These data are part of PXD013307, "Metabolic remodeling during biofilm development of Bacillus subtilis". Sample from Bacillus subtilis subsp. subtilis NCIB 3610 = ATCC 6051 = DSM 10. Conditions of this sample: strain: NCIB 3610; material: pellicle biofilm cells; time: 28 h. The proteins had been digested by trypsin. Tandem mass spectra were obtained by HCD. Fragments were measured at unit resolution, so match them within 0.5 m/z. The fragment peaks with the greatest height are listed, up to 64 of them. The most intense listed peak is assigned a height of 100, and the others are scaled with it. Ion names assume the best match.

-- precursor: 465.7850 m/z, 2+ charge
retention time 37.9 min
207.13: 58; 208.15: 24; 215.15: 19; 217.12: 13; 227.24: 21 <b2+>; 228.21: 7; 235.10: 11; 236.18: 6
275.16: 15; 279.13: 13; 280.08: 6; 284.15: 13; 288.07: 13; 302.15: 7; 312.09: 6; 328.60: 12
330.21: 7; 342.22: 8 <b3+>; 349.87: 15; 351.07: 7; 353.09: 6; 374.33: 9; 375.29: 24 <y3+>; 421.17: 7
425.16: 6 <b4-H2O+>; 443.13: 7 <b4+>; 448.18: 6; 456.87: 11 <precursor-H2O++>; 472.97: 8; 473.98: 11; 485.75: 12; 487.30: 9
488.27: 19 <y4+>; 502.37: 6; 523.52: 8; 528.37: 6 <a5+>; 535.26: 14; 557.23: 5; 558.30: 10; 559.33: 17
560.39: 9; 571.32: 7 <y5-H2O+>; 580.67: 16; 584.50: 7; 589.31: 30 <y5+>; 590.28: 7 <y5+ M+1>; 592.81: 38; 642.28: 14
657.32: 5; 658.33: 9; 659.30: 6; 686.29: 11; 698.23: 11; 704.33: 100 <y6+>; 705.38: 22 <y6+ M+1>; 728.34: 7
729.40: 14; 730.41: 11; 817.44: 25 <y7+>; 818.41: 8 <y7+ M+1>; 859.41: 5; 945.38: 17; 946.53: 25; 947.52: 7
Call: LLDTIISR
Certainty: near certain
Close rivals: none in contention
PTMs: none | Theoretical neutral mass: 929.5546 Da | Precursor mass error: +0.9 ppm | Explained intensity: 34% | Backbone bonds with an ion: 5 of 7 | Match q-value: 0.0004 | Protein match: DNA polymerase III subunit delta' (holB, P37540) | Taxon: Bacillus subtilis